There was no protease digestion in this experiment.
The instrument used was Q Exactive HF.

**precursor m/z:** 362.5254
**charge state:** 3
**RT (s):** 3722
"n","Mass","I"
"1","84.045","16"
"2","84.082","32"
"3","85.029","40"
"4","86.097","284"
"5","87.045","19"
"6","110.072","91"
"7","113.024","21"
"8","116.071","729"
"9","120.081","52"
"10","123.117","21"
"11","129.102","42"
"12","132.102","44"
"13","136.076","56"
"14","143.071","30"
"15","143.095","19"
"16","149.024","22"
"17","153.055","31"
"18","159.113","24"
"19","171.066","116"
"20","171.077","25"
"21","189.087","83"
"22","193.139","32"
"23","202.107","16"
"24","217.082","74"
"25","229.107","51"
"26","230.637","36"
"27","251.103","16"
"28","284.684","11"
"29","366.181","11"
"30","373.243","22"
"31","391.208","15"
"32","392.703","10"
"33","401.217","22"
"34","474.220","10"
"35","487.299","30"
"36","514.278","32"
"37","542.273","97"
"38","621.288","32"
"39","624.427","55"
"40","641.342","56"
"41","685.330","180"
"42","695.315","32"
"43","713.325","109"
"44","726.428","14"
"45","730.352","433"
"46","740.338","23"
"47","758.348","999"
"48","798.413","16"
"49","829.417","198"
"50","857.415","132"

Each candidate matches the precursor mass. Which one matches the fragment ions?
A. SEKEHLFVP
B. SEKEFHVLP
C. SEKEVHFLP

B, namely SEKEFHVLP. Ion types: b and y; matched: 3 for A, 6 for B and 4 for C.

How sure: 99%
Fragment annotation:
y1 116.071
b2 217.082
b4 474.220
b5 621.288
b6 758.348
b7 857.415
b6-18 740.338
a2 189.087
a6 730.352
a7 829.417
int(KEFH) 542.273
imm. E-18 84.045
imm. K-17 84.082
imm. L/I 86.097
imm. H 110.072
imm. F 120.081